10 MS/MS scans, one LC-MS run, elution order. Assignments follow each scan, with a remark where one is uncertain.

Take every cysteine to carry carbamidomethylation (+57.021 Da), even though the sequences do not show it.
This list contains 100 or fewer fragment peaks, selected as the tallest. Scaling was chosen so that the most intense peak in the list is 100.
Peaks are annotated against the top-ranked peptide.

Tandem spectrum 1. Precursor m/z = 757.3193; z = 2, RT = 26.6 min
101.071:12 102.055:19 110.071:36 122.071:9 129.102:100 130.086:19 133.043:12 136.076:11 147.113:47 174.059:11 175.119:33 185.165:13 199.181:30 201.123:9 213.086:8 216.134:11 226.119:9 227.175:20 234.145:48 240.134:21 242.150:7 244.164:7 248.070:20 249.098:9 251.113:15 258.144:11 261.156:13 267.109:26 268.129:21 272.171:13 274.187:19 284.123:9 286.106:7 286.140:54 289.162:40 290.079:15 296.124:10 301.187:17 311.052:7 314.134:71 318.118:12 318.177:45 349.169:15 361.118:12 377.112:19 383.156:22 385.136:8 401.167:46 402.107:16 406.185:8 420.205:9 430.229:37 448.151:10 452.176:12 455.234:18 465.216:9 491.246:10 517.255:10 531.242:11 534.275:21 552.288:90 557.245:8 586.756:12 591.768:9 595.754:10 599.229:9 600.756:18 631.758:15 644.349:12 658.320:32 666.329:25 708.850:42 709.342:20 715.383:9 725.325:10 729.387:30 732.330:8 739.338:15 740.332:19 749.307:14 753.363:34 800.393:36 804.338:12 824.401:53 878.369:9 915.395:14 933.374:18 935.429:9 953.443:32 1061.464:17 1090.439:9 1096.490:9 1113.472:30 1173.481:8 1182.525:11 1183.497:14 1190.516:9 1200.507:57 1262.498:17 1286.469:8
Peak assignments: 102.055 is imm(E), 110.071 is imm(H), 129.102 is y1-H2O, 130.086 is y1-NH3, 133.043 is imm(C(cam)), 147.113 is y1, 240.134 is int. GIS-H2O, 258.144 is int. GIS, 261.156 is y2, 286.140 is a3, 296.124 is b3-H2O, 314.134 is b3, 318.177 is y3, 361.118 is int. CEA, 377.112 is int. SCE, 383.156 is b4-H2O, 401.167 is b4, 406.185 is int. NPHG, 448.151 is int. SCEA, 455.234 is y4, 552.288 is y5, 557.245 is y10 2+, 600.756 is y11 2+, 666.329 is y6, 753.363 is y7, 824.401 is y8, 935.429 is y9-H2O, 953.443 is y9, 1113.472 is y10, 1200.507 is y11
Best hit: [Formyl]-DGISCEASNPHGNK
Confidence: good, 90%
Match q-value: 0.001 | Taxon: Homo sapiens | Precursor neutral mass: 1512.624 Da

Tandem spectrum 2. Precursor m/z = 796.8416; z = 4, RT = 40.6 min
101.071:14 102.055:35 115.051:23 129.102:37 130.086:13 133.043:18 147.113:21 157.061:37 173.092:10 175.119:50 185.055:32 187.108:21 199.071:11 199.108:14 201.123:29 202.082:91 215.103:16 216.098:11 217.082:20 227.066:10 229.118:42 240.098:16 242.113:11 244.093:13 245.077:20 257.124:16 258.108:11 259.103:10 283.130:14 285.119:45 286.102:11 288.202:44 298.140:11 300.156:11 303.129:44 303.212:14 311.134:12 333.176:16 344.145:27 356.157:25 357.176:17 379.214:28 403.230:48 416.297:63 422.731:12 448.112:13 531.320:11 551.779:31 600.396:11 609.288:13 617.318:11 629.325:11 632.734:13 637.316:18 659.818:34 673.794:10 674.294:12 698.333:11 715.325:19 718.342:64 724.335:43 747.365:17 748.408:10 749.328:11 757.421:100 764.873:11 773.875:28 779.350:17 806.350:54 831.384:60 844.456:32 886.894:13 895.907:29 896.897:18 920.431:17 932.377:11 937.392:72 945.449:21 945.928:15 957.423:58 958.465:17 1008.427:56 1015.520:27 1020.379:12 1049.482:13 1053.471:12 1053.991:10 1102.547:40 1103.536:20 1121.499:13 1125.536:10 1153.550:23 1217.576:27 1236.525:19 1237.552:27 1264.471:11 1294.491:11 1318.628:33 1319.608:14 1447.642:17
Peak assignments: 102.055 is imm(E), 129.102 is y1-H2O, 130.086 is y1-NH3, 133.043 is imm(C(cam)), 147.113 is y1, 173.092 is int. TA, 185.055 is b2-NH3, 187.108 is int. DV-CO, 199.071 is int. ES-H2O, 201.123 is int. EV-CO, 202.082 is b2, 215.103 is int. DV, 216.098 is int. NT, 217.082 is int. ES, 227.066 is int. ED-H2O, 229.118 is int. EV, 245.077 is int. ED, 259.103 is int. SGN, 285.119 is b3-H2O, 286.102 is b3-NH3, 303.129 is b3, 303.212 is y2, 344.145 is int. VED, 356.157 is b4-H2O, 379.214 is y6 2+, 416.297 is y3, 422.731 is y7 2+, 448.112 is int. CDGD, 531.320 is y4, 551.779 is y10 2+, 609.288 is y11 2+, 659.818 is y12 2+, 715.325 is y13-H2O 2+, 724.335 is y13 2+, 757.421 is y6, 764.873 is y14-H2O 2+, 773.875 is y14 2+, 831.384 is y15 2+, 844.456 is y7, 886.894 is y16-H2O 2+, 895.907 is y16 2+, 937.392 is y25 3+, 945.449 is y17 2+, 1015.520 is y9, 1053.471 is y19 2+, 1102.547 is y10, 1217.576 is y11, 1294.491 is b12, 1318.628 is y12, 1447.642 is y13
Best hit: SNTACDGDKESEVEDVETDSGNSPEDLRK as its M+1 isotope
Confidence: firm, 99%
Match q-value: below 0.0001 | Taxon: Homo sapiens | Precursor neutral mass: 3183.337 Da (M+1 peak)

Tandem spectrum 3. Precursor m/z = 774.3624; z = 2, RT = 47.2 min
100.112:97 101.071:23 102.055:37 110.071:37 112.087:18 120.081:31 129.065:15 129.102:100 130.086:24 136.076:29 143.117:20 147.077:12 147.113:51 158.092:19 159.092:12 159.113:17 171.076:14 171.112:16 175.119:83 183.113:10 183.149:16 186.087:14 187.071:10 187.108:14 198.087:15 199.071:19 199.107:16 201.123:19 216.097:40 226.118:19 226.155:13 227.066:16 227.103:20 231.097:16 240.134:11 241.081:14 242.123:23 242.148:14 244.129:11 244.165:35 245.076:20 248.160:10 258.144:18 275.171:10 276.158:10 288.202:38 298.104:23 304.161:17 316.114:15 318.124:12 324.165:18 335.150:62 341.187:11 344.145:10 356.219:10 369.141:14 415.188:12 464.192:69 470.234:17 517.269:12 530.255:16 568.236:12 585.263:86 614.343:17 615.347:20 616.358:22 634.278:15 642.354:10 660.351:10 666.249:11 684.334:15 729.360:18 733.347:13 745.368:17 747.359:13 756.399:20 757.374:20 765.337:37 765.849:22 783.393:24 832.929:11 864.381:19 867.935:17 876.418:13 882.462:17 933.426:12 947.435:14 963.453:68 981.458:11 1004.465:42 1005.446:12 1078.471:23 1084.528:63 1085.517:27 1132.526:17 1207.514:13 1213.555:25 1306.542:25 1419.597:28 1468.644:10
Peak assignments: 102.055 is imm(E), 112.087 is imm(R-NH3), 158.092 is y1-NH3, 175.119 is y1, 242.123 is b2, 318.124 is y2-NH3, 324.165 is b3-NH3, 335.150 is y2, 341.187 is b3, 344.145 is int. VED, 464.192 is y3, 470.234 is b4, 568.236 is b5-NH3, 585.263 is b5, 666.249 is y5, 684.334 is b6, 765.849 is p-NH3 2+, 783.393 is b7, 864.381 is y7, 882.462 is b8, 963.453 is y8, 1078.471 is y9, 1084.528 is b10, 1207.514 is y10, 1213.555 is b11
Best hit: [Formyl]-GRVEDVVVSDECR
Confidence: good, 85%
Could also be: anything else (speculative, 15%)
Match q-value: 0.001 | Taxon: Homo sapiens | Precursor neutral mass: 1546.710 Da

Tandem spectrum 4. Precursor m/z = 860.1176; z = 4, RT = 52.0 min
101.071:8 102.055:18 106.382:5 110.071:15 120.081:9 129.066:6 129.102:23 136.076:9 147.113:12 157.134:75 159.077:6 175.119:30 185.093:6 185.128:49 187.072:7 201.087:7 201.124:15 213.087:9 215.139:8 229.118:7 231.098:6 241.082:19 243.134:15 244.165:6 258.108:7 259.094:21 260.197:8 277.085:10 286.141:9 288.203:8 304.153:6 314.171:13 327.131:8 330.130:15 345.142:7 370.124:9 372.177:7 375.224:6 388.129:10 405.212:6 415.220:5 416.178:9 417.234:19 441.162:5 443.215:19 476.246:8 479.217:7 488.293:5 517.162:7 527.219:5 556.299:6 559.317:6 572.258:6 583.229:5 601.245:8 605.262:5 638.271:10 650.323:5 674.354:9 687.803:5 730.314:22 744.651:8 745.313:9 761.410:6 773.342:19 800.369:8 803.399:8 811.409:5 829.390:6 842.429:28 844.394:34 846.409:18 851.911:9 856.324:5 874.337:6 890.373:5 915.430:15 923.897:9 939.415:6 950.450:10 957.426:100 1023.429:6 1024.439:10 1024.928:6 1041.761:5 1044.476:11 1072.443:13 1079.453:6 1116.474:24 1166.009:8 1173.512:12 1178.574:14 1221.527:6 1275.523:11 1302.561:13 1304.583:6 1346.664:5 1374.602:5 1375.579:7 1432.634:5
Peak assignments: 101.071 is imm(Q), 102.055 is imm(E), 110.071 is imm(H), 157.134 is a2, 175.119 is y1, 185.128 is b2, 314.171 is b3, 372.177 is int. LEE, 415.220 is a4, 443.215 is b4, 479.217 is y8 2+, 572.258 is b5, 605.262 is y10 2+, 744.651 is y19 3+, 773.342 is y6, 923.897 is y15 2+, 939.415 is y8-H2O, 957.426 is y8, 1072.443 is y9, 1079.453 is y18-NH3 2+, 1116.474 is y19 2+, 1166.009 is y20 2+, 1221.527 is y21-NH3 2+
Best hit: ALEEEEM[Oxidation]EQVGQAEHLEEEHDPSPEEQDR as its M+2 isotope
Confidence: good, 90%
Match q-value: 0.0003 | Taxon: Homo sapiens | Precursor neutral mass: 3436.441 Da (M+2 peak)

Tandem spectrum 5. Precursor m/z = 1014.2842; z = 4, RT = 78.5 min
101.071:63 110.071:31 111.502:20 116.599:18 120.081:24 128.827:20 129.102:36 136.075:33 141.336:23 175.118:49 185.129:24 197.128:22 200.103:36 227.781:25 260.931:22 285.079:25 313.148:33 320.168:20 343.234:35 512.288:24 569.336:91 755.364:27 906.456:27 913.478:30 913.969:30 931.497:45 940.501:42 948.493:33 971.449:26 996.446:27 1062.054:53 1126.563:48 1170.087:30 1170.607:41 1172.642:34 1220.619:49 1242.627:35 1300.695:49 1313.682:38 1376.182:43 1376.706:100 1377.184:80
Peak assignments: 101.071 is imm(Q), 110.071 is imm(H), 120.081 is imm(F), 175.118 is y1, 313.148 is int. QPS, 343.234 is b3, 569.336 is y5, 913.478 is b9-H2O, 931.497 is b9, 948.493 is y8, 1062.054 is y19 2+, 1172.642 is b12, 1242.627 is y10, 1300.695 is b13, 1313.682 is y11, 1376.182 is y25 2+
Best hit: KITPTTTTSLGAQPSQTSQGLQAQLAQAFFHNQPPSLR as its M+3 isotope
Confidence: tentative, 50%
Could also be: KITPTTTTSLGAQPSQTSQ[Deamidated]GLQAQLAQAFFHNQPPSLR as its M+2 isotope (speculative, 30%); anything else (speculative, 20%)
The 1 Da shift has two readings: isotope or deamidation.
Precursor neutral mass: 4053.108 Da (M+3 peak)

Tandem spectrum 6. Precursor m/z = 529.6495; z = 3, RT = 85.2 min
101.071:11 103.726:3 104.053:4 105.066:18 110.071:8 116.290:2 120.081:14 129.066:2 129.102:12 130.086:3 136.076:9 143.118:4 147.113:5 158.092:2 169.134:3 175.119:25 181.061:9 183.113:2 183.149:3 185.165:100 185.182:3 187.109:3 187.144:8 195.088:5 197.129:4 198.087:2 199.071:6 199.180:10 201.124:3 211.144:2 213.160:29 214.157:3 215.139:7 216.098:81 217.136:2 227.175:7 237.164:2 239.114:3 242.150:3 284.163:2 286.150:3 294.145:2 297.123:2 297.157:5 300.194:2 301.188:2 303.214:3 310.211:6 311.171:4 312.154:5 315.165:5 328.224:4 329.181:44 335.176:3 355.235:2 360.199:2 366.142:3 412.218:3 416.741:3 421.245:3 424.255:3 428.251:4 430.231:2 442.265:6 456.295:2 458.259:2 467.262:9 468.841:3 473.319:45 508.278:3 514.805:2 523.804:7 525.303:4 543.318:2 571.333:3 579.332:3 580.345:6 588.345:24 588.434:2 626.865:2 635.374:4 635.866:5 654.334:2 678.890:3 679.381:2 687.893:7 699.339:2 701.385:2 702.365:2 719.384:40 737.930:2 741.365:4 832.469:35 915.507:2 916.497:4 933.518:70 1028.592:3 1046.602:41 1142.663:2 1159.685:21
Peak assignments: 101.071 is imm(Q), 104.053 is imm(M), 129.102 is y1-H2O, 130.086 is y1-NH3, 147.113 is y1, 187.109 is y2-NH3, 187.144 is a2, 197.129 is b2-H2O, 215.139 is b2, 300.194 is y3-NH3, 428.251 is y4-NH3, 458.259 is b8 2+, 525.303 is b5-H2O, 543.318 is b5, 626.865 is b11-H2O 2+, 635.866 is b11 2+, 915.507 is b8, 1142.663 is b10
Best hit: TIAKQ[Deamidated]IQMVKQIGK
Confidence: speculative, 30%
Could also be: anything else (fair, 70%)
Precursor neutral mass: 1585.927 Da

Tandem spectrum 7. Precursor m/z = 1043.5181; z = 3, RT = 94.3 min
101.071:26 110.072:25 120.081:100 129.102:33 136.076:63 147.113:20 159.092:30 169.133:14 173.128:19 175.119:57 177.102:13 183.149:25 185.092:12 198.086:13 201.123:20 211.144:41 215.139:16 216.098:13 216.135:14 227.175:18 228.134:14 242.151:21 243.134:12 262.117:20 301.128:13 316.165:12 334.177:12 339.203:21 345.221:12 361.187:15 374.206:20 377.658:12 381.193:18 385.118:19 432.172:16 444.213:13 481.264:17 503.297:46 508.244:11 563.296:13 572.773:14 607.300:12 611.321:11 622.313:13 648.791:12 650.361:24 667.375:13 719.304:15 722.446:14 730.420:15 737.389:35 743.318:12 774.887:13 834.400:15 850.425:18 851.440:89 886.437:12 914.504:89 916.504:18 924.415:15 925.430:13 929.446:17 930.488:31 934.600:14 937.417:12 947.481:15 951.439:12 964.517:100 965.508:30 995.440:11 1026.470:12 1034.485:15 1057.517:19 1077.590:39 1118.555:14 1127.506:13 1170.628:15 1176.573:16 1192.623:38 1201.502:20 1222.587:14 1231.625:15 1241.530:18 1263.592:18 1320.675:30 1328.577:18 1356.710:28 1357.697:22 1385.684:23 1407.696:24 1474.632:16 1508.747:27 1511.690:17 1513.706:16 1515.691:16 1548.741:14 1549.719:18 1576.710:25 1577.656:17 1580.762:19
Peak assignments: 101.071 is imm(Q), 110.072 is imm(H), 120.081 is imm(F), 136.076 is imm(Y), 175.119 is y1, 339.203 is int. PIQ, 432.172 is int. TSQD, 503.297 is y4, 572.773 is b10 2+, 650.361 is y5, 667.375 is int. PIQSLQ, 719.304 is b6, 737.389 is y6, 774.887 is b13 2+, 834.400 is y7-NH3, 851.440 is y7, 929.446 is b8, 947.481 is y8-NH3, 964.517 is y8, 1057.517 is b9, 1077.590 is y9, 1127.506 is b10-NH3, 1192.623 is y10, 1320.675 is y11, 1385.684 is b12, 1407.696 is y12, 1508.747 is y13, 1548.741 is b13
Best hit: YYHGPTPIQSLQYATSQDIINSFQSIR as its M+1 isotope
Confidence: tentative, 45%
Could also be: YYHGPTPIQSLQ[Deamidated]YATSQDIINSFQSIR (speculative, 20%); anything else (speculative, 35%)
The 1 Da shift has two readings: isotope or deamidation.
Precursor neutral mass: 3127.532 Da (M+1 peak)

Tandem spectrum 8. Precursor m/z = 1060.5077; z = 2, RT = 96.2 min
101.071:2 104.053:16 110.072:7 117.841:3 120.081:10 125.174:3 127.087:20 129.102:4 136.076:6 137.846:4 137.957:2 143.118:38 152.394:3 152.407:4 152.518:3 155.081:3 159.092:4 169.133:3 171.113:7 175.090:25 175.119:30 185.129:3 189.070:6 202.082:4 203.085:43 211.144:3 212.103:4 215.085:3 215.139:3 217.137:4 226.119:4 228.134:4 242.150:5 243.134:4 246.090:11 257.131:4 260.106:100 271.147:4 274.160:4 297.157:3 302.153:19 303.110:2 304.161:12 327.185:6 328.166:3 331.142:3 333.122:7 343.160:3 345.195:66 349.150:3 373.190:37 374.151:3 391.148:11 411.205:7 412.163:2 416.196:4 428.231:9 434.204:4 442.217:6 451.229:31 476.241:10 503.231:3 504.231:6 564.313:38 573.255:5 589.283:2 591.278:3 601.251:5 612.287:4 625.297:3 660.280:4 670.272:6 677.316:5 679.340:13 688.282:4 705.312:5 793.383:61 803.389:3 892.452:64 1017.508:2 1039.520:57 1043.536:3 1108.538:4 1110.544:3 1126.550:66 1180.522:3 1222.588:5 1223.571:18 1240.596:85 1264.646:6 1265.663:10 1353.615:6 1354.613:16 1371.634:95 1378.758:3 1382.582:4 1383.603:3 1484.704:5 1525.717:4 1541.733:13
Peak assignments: 104.053 is imm(M), 120.081 is imm(F), 175.119 is y1, 304.161 is y2, 434.204 is y3-NH3, 451.229 is y3, 564.313 is y4, 679.340 is y5, 1110.544 is y9
Best hit: LSRFDIEM[Oxidation]SMRGDIFER as its M+2 isotope
Confidence: tentative, 60%
Could also be: LSRFDIEMSM[Oxidation]RGDIFER as its M+2 isotope (speculative, 10%); anything else (speculative, 30%)
These differ only in where the modification sits.
Precursor neutral mass: 2119.001 Da (M+2 peak)

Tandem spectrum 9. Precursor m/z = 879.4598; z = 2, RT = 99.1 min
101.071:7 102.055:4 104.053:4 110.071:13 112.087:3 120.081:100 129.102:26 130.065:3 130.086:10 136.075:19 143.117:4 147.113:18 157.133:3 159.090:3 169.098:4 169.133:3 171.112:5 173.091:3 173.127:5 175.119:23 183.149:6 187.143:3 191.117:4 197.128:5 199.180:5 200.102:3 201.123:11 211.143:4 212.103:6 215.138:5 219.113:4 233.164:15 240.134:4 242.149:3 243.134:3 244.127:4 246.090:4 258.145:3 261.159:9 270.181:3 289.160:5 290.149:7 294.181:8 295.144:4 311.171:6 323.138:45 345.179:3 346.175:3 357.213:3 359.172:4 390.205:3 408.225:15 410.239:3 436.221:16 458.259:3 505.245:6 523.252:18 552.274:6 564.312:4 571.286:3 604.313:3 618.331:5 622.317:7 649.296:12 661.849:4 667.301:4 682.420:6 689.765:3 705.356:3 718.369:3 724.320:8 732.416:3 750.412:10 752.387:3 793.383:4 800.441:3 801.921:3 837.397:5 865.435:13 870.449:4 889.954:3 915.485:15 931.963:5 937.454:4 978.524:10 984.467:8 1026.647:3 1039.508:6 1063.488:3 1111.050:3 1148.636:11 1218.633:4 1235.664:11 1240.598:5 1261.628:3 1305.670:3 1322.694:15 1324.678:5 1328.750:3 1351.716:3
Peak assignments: 120.081 is imm(F), 129.102 is y1-H2O, 130.086 is y1-NH3, 143.117 is int. GL-CO, 147.113 is y1, 171.112 is int. GL, 173.127 is int. LS-CO, 201.123 is int. LS, 233.164 is int. FL-CO, 240.134 is int. SGL-H2O, 244.127 is int. DK, 258.145 is int. SGL, 261.159 is int. FL, 294.181 is y2, 295.144 is a2, 323.138 is b2, 345.179 is int. LSSG, 357.213 is int. IDK, 408.225 is y3, 436.221 is b3, 505.245 is b4-H2O, 523.252 is b4, 604.313 is y5-H2O, 618.331 is b11 2+, 622.317 is y5, 649.296 is b6-H2O, 661.849 is y12 2+, 667.301 is b6, 750.412 is y6, 865.435 is y7, 870.449 is p-H2O 2+, 978.524 is y8, 1148.636 is y10, 1218.633 is b11-NH3, 1235.664 is b11, 1305.670 is y12-NH3, 1322.694 is y12
Best hit: [Formyl]-FFLSSGLIDKVDNFK
Confidence: good, 90%
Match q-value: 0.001 | Taxon: Homo sapiens | Precursor neutral mass: 1756.905 Da

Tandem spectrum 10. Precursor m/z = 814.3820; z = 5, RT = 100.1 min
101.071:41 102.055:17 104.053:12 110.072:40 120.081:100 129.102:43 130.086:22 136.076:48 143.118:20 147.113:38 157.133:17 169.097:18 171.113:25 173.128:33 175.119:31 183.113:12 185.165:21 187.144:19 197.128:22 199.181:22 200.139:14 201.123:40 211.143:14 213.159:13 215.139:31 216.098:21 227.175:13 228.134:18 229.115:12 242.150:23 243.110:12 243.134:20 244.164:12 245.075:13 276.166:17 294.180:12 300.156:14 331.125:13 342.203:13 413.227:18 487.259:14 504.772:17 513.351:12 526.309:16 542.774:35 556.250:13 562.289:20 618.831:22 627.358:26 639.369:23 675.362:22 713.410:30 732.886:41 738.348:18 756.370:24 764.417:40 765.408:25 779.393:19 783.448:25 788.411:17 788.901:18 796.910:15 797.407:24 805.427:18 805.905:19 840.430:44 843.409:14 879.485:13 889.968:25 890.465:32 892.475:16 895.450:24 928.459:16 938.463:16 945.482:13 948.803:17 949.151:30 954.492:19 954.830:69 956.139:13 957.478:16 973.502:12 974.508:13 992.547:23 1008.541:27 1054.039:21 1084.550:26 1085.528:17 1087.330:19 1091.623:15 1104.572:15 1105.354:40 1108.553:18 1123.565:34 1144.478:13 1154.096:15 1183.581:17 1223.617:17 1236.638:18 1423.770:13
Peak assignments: 101.071 is imm(Q), 102.055 is imm(E), 104.053 is imm(M), 110.072 is imm(H), 136.076 is imm(Y), 175.119 is y1, 243.110 is b3, 276.166 is y2, 331.125 is int. QSD, 342.203 is int. DLL, 413.227 is y3, 504.772 is y8 2+, 526.309 is y4, 556.250 is int. PASYH, 562.289 is y9 2+, 618.831 is y10 2+, 627.358 is y5, 675.362 is y11 2+, 732.886 is y12 2+, 764.417 is y6, 788.411 is y13-NH3 2+, 796.910 is y13 2+, 797.407 is y13 2+ isotope, 840.430 is y14 2+, 889.968 is y15 2+, 890.465 is y15 2+ isotope, 895.450 is y7, 945.482 is y16-NH3 2+, 954.830 is y25 3+, 1008.541 is y8, 1054.039 is y18 2+, 1087.330 is b11-H2O, 1105.354 is b11, 1123.565 is y9, 1144.478 is b22 2+, 1154.096 is y20 2+, 1236.638 is y10
Best hit: GGQSDDDEDEGVPASYHTVSLQVSQDLLDLMHTLHTR as its M+2 isotope
Confidence: firm, 98%
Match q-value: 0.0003 | Taxon: Homo sapiens | Precursor neutral mass: 4066.874 Da (M+2 peak)

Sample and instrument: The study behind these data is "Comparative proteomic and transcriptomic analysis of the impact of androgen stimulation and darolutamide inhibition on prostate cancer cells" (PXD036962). This one is from Homo sapiens. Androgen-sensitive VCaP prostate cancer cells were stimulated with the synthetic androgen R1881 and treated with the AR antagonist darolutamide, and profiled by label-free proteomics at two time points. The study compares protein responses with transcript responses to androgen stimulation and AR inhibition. Experimental condition: strain: VCaP; material: prostate cancer cell line. The protease used was trypsin. The mass spectrometer used was Q Exactive Plus, with HCD as the fragmentation method.